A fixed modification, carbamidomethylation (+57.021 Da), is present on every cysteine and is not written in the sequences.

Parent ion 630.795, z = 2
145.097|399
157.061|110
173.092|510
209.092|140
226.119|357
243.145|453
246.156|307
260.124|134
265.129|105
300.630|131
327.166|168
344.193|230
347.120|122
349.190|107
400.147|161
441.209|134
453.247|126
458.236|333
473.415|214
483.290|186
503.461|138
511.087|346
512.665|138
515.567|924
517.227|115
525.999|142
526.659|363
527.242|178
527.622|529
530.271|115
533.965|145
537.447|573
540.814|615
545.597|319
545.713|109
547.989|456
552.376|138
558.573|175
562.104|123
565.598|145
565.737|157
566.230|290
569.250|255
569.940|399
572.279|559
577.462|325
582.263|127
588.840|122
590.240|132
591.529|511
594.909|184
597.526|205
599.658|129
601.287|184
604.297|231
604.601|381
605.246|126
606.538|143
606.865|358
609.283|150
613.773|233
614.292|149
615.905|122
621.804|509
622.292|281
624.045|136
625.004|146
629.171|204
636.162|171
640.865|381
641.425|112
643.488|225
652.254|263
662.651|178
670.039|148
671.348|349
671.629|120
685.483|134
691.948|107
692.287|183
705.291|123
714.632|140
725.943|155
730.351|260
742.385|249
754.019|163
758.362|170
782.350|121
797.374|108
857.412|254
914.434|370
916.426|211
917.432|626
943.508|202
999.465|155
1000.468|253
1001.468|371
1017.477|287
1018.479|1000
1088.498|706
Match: TASSGDAVNPDAR (high, 99%)
PTMs: none; Formula: C49H81N17O22; Monoisotopic mass: 1259.5742 Da; Explained intensity: 20%; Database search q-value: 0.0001; Protein match: RFTS domain-containing protein (TGME49_228120, S8GFS8); Protein's organism: Toxoplasma gondii; Neutral mass: 1259.575 Da; Order taken from the database: T1-A2, P10-D11, A12-R13
Fragment assignments:
y11	1088.498
y5	572.279
b2	173.092
a2	145.097
y10	1001.468
y9	914.434
y6	671.348
y4	458.236
y2	246.156
y8	857.412
y7	742.385
b3	260.124
y4-NH3	441.209
b7	590.240
int(SSGD)	347.120

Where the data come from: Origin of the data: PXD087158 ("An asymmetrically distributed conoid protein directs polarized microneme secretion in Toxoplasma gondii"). Taxonomy: Toxoplasma gondii ME49. Conditions of this sample: extract: streptavidin enrichment of biotinylated proteins, in-gel tryptic digest. The digestion used trypsin.